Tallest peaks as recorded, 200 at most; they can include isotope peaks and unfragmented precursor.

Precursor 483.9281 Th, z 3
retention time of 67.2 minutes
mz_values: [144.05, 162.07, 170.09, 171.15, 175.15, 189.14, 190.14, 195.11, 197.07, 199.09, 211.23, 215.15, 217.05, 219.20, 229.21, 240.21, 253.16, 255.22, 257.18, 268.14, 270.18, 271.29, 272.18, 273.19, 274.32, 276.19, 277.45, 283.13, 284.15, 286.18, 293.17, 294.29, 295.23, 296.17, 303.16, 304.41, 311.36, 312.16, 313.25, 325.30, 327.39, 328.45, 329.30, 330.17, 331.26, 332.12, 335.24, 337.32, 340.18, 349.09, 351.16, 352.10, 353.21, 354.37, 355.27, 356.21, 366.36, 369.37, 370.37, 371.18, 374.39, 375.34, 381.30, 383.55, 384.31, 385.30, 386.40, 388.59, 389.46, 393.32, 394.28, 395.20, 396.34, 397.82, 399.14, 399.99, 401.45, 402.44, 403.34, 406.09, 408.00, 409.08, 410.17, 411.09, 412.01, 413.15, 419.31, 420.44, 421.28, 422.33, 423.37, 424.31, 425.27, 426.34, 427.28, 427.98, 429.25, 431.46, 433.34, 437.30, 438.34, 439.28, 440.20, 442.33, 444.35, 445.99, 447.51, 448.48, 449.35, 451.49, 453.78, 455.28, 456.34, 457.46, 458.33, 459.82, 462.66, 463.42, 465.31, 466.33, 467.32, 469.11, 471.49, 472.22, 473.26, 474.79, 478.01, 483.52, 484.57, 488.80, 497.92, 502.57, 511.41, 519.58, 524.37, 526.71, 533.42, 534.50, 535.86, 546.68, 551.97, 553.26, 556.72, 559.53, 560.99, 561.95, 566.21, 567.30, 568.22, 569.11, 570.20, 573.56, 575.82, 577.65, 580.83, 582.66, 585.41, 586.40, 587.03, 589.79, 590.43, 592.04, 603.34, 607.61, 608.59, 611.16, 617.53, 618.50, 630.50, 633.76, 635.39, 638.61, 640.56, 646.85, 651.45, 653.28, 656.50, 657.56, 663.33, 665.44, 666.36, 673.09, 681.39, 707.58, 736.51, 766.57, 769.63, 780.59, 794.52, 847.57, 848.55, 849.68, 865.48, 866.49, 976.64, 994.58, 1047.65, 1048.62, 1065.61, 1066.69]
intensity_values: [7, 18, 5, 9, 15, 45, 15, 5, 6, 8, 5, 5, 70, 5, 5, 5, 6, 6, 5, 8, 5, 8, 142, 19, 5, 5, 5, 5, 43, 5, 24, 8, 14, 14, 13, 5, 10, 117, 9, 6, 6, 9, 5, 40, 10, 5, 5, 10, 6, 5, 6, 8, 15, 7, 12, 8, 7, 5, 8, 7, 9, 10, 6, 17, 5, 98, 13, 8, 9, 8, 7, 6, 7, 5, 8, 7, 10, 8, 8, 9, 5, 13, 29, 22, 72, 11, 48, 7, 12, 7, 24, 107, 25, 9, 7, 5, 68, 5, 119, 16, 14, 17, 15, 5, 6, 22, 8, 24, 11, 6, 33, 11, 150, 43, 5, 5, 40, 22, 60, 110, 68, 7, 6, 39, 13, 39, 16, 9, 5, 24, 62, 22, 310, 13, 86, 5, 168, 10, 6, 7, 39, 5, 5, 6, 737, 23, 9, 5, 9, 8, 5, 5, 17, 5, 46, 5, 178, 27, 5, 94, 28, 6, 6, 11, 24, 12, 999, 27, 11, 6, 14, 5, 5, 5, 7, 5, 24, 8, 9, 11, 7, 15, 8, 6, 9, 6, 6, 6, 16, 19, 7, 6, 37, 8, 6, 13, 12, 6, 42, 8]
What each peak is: [(189.14, "a2"), (217.05, "b2"), (272.18, "y2"), (293.17, "y5^2"), (312.16, "b3-H2O"), (330.17, "b3"), (385.30, "y3"), (386.40, "y3 isotope"), (424.31, "b8-H2O^2"), (429.25, "b4"), (433.34, "b8^2"), (453.78, "y8^2"), (456.34, "y4"), (457.46, "y4 isotope"), (488.80, "b9-H2O^2"), (497.92, "b9^2"), (511.41, "y9^2"), (524.37, "b10-H2O^2"), (533.42, "b10^2"), (560.99, "y10^2"), (580.83, "b11-H2O^2"), (585.41, "y5"), (586.40, "y5 isotope"), (589.79, "b11^2"), (617.53, "y11^2"), (656.50, "y6"), (657.56, "y6 isotope"), (865.48, "b8"), (866.49, "b8 isotope"), (1065.61, "b10"), (1066.69, "b10 isotope")]
Best candidate: DTLVDHLAEAIPR 99%
Molecular formula: C63H104N18O21 | Calculated mass: 1448.7623 Da | Bonds covered: 9 of 12 | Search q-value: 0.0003 | Measured neutral mass: 1448.762 Da | Stretches of unproven order: D1-T2, H6-L7, P12-R13

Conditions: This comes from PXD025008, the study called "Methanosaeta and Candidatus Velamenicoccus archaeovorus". Recorded for this sample: run type: fraction series; organism: Methanosaeta and Candidatus Velamenicoccus archaeovorus (enrichment culture); material: cells; medium: methanogenic medium with limonene as carbon source; fraction: gel slice 10. Digestion of the proteins employed trypsin. The spectra come from LTQ Orbitrap Velos, and fragmentation was by CID. Low-resolution MS/MS; allow 0.5 m/z on fragment masses.